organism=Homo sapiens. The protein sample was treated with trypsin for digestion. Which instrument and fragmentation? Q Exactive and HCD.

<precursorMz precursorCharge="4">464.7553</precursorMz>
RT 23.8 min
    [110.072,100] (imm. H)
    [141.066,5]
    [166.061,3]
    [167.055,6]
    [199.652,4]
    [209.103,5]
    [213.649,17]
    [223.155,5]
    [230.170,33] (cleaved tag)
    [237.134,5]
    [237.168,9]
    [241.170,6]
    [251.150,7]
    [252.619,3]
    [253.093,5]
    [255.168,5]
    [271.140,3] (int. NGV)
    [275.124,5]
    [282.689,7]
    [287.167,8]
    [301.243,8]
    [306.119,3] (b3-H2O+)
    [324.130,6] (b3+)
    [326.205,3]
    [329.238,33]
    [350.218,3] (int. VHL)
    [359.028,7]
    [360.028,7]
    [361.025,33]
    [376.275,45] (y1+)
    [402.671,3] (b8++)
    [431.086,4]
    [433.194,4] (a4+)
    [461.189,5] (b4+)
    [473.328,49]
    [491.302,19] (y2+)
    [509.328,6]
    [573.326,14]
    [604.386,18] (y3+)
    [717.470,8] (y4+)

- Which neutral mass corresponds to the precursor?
  Using (m/z − 1.00728) × 4, the mass is 1854.992 Da.

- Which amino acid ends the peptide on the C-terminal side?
  Lysine [K].

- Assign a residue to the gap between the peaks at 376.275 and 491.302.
  Peak-to-peak difference 115.027; matches aspartate (D), residue mass 115.027.

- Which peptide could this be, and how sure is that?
  ADHHATNGVVHLIDK(tmt)
Confidence in the match: 0.99

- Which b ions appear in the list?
  b3, b4 and b8.

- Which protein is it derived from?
  Transforming growth factor-beta-induced protein ig-h3 (TGFBI, Q15582), residues 220 to 234.

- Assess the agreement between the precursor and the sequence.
  Calculated m/z 464.7549 implies an error of +0.9 ppm.

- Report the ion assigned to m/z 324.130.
  Ion b3+ is the peak at m/z 324.130: the first 3 residues (ADH), charge 1+.